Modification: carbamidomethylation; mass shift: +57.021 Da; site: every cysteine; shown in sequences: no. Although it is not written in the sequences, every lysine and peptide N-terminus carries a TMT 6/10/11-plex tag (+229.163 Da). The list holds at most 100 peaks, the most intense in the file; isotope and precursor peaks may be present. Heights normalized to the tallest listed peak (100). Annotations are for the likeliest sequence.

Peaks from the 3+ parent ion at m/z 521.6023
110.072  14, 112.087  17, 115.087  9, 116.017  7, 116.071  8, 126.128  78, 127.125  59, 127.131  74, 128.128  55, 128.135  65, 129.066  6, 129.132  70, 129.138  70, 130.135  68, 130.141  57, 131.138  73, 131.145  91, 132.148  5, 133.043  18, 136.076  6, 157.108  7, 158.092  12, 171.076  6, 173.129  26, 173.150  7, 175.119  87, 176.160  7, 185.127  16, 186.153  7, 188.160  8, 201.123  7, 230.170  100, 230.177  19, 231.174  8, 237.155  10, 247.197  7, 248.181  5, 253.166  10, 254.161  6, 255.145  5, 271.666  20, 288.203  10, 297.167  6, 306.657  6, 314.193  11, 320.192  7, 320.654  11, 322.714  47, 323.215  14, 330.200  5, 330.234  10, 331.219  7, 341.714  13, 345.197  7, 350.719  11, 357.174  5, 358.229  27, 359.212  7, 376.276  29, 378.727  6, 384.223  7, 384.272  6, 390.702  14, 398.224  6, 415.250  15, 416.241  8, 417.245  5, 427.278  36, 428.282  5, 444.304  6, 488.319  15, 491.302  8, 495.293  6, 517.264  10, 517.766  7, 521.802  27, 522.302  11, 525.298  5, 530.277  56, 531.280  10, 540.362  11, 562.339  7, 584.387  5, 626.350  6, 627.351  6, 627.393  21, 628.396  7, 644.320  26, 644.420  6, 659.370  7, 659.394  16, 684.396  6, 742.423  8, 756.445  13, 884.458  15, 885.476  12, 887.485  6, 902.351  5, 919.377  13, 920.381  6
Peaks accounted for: 175.119 is y1 +R; 331.219 is y2 +R; 444.304 is y3 +I; 644.420 is y5 +SI; 322.714 is y5++; 517.264 is y8++ +NCD; 358.229 is b1 +Q; 415.250 is b2 +G; 530.277 is b3 +D; 644.320 is b4 +N; 919.377 is b6 +CD; 157.108 is y1-H2O; 158.092 is y1-NH3; 314.193 is y2-NH3; 427.278 is y3-NH3; 540.362 is y4-NH3; 627.393 is y5-NH3; 742.423 is y6-NH3; 398.224 is b2-NH3; 902.351 is b6-NH3; 330.234 is a1; 112.087 is imm R-NH3; 133.043 is imm C(cam); 230.170 is whole tag; 126.128 is reporter ion; 127.125 is reporter ion; 127.131 is reporter ion; 128.128 is reporter ion; 128.135 is reporter ion; 129.132 is reporter ion; 129.138 is reporter ion; 130.135 is reporter ion; 130.141 is reporter ion; 131.138 is reporter ion; 131.145 is reporter ion; 132.148 is reporter ion M+1; 231.174 is whole tag M+1; 323.215 is y5++ M+1; 428.282 is y3-NH3 M+1; 517.766 is y8++ M+1; 531.280 is b3 M+1; 628.396 is y5-NH3 M+1; 920.381 is b6 M+1
Peptide matches:
#1 QGDNCDSIIRR: 0.99
Modifications: only the fixed ones
Precursor error: +1.1 ppm
Backbone bonds with an ion: 8 of 10
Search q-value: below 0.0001
Taxon: Homo sapiens
Measured neutral mass: 1561.785 Da
Stretches of unproven order: C5-D6, S7-I8

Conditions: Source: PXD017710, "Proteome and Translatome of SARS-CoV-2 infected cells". Source species: Homo sapiens. Sample conditions: run type: fraction series; material: cells; fraction: 2. Proteolytic enzyme: trypsin. Instrument = Q Exactive HF; fragmentation = HCD.